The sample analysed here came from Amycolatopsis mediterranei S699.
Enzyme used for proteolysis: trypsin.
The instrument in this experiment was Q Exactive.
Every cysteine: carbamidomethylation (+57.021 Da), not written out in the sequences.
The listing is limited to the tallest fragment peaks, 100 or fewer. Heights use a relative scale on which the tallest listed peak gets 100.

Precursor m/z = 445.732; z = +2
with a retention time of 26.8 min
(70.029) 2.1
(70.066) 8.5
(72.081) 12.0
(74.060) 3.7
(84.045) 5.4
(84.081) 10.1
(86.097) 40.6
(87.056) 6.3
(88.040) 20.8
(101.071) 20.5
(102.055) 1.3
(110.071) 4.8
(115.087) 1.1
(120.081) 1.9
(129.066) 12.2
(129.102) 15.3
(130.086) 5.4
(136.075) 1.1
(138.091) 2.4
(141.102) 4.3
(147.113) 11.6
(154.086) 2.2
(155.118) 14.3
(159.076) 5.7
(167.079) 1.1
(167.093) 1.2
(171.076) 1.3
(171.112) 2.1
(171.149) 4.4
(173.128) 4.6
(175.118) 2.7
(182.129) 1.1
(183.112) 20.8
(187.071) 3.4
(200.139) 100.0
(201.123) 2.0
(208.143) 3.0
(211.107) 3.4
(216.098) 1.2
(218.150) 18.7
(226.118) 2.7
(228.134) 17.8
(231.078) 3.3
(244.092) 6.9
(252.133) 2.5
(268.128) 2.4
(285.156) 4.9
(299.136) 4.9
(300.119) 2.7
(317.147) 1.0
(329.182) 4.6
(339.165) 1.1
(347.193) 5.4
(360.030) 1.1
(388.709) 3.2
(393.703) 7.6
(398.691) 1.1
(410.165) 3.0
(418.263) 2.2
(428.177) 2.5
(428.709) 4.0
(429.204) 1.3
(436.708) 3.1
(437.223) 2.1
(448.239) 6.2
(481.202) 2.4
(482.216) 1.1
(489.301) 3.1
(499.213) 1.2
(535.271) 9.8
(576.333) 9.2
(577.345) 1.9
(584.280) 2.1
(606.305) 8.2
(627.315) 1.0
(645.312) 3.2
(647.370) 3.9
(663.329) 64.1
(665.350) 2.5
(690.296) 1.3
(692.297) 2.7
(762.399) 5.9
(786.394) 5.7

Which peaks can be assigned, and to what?
147.113 is y1 | 218.150 is y2 | 347.193 is y3 | 448.239 is y4 | 535.271 is y5 | 606.305 is y6 | 663.329 is y7 | 388.709 is y8²⁺ | 228.134 is b2 | 285.156 is b3 | 129.102 is y1-H2O | 130.086 is y1-NH3 | 201.123 is y2-NH3 | 329.182 is y3-H2O | 211.107 is b2-NH3 | 268.128 is b3-NH3 | 339.165 is b4-NH3 | 87.056 is a1 | 200.139 is a2 | 437.223 is parent-NH3²⁺ | 101.071 is internal GA-CO | 129.066 is internal GA | 159.076 is internal AS | 171.112 is internal LG | 216.098 is internal GAS | 317.147 is internal GAST | 74.060 is Imm-T | 84.045 is Imm-E-H2O | 84.081 is Imm-K-NH3 | 86.097 is Imm-L/I | 102.055 is Imm-E

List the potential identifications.
NLGASTEAK
Confidence in the match: 0.99
Next best: none

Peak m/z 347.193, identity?
The annotation at m/z 347.193 is y3, which stands for the last 3 residues (EAK), charge 1+.

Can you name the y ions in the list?
y1, y2, y3, y4, y5, y6, y7 and y8.